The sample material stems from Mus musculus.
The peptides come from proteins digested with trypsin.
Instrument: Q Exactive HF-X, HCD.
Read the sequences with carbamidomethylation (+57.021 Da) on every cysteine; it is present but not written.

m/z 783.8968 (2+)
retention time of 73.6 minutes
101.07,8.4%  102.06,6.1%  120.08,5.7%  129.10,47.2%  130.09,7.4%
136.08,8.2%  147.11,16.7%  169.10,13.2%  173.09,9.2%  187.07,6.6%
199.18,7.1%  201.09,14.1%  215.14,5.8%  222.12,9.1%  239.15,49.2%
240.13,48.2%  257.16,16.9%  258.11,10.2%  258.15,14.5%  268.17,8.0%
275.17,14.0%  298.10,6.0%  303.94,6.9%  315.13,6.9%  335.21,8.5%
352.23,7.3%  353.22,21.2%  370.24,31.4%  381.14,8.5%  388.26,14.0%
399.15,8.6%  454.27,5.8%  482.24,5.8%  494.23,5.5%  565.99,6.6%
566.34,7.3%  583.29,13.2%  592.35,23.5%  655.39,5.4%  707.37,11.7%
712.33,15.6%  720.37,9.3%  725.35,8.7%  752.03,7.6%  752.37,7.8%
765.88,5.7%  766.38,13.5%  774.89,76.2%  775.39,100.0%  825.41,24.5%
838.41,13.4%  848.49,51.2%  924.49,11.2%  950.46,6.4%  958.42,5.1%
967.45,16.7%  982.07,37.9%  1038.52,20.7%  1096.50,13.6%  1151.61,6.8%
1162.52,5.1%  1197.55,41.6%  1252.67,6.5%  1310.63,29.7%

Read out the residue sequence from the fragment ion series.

The precursor ion (m/z 783.8968, charge 2+) has a neutral mass of 1565.779 Da.

y ladder, starting at 19.018 for water plus a proton, read from the C-terminus:
y1 147.11: +128.09 = K
y2 275.17: +128.06 = Q
y3 388.26: +113.09 = L/I
y5 592.35: +204.09 = a gap (could be F + G, in either order)
y6 707.37: +115.02 = D
y7 838.41: +131.04 = M
y8 967.45: +129.04 = E
y9 1096.50: +129.05 = E
y10 1197.55: +101.05 = T
y11 1310.63: +113.08 = L/I
Spacing between the final y ion and MH+: 256.16 = a gap (could be K + Q, in either order)

b series, N-terminal residue first, counted from a proton (1.007):
b2 257.16: +256.15 = a gap (could be K + Q, in either order)
b3 370.24: +113.08 = L/I

Putting the steps together: <gap 256.15>LTEEMD<gap 204.09>LQK. This is not a full sequence. Read L as L or I.

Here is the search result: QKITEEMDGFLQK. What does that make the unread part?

The gap of 256.15 is QK, calculated 256.154.
The gap of 204.09 is GF, calculated 204.090.
The whole peptide comes to 1565.776 Da, against 1565.779 measured.

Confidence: very strong, 99%
Ions assigned: 101.07 (a1), 102.06 (Imm-E), 120.08 (Imm-F), 129.10 (y1-H2O), 130.09 (y1-NH3), 147.11 (y1), 215.14 (int(IT)), 239.15 (b2-H2O), 240.13 (b2-NH3), 257.16 (b2), 258.15 (y2-NH3), 275.17 (y2), 352.23 (b3-H2O), 353.22 (b3-NH3), 370.24 (b3), 388.26 (y3), 454.27 (b4-NH3), 592.35 (y5), 707.37 (y6), 774.89 (prec-H2O++), 775.39 (prec-NH3++), 838.41 (y7), 958.42 (b8-NH3), 967.45 (y8), 1096.50 (y9), 1162.52 (b10-NH3), 1197.55 (y10), 1310.63 (y11)